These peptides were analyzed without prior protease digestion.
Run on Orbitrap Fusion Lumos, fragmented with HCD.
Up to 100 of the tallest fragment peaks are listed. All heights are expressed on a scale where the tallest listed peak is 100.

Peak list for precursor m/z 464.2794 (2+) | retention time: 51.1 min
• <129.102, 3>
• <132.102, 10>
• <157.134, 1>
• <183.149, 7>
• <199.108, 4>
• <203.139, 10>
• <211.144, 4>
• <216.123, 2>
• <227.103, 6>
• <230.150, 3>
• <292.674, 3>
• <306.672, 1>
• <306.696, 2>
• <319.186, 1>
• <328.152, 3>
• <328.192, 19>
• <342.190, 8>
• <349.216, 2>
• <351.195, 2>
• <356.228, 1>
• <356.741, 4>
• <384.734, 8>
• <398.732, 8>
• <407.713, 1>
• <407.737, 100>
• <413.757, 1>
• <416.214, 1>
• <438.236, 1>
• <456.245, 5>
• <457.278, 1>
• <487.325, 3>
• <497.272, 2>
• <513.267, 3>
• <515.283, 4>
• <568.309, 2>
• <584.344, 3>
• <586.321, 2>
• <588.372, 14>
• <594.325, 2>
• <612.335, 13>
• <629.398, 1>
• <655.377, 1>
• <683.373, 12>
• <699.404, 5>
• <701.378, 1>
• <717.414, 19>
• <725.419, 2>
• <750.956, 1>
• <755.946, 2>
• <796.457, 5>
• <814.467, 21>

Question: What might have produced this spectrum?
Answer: LPETKGVAL - strong; else LPTTQALAL - very weak
Another sequence also explains some of the peaks.

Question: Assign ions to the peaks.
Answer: y1 132.102, a2 183.149, PE-28 internal 199.108, y2 203.139, b2 211.144, PE internal 227.103, TK internal 230.150, PET internal 328.152, KGVA internal 356.228, b8^2 398.732, y8^2 407.737, ETKG internal 416.214, PETK internal 456.245, y5 487.325, PETKG internal 513.267, y6 588.372, PETKGV internal 612.335, y7-18 699.404, y7 717.414, b7 725.419, b8 796.457, y8 814.467

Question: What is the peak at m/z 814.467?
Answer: The signal at m/z 814.467 is annotated y8: the last 8 residues (PETKGVAL), charge 1+.

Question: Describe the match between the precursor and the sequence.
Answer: The computed m/z is 464.2791; the error is therefore +0.6 ppm.

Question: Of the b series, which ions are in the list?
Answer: b2, b7 and b8.

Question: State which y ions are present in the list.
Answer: y1, y2, y5, y6, y7 and y8.